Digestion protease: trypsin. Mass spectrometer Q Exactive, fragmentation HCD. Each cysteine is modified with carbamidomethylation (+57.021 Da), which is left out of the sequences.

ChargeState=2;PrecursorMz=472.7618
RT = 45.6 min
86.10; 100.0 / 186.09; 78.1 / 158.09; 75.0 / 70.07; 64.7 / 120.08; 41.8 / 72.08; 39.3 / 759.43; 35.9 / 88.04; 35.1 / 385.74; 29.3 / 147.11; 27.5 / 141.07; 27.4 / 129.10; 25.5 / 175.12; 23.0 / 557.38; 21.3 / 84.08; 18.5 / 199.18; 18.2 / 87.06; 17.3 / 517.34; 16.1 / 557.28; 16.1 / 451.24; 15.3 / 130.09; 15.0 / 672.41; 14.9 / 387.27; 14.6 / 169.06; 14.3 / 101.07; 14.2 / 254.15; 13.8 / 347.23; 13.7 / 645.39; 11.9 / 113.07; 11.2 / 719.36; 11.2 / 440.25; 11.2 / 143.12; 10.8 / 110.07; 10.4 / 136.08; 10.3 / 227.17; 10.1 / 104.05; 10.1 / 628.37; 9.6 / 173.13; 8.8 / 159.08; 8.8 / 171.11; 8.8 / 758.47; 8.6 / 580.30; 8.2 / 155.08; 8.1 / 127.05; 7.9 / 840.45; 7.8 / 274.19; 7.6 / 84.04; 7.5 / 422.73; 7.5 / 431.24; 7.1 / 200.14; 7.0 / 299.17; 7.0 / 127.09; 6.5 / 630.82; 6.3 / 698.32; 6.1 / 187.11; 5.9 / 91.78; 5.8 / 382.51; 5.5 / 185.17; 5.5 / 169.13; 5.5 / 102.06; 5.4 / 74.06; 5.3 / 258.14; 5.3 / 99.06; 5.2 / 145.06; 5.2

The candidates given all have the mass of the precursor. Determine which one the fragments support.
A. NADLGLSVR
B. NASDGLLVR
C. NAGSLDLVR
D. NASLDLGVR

Final answer: B, NASDGLLVR.

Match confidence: 99%
Identified fragments:
ion	m/z
y1	175.12
y2	274.19
y3	387.27
y5	557.38
y6	672.41
y7	759.43
b2	186.09
b2-NH3	169.06
a1	87.06
a2	158.09
Imm-V	72.08
Imm-L/I	86.10
Imm-D	88.04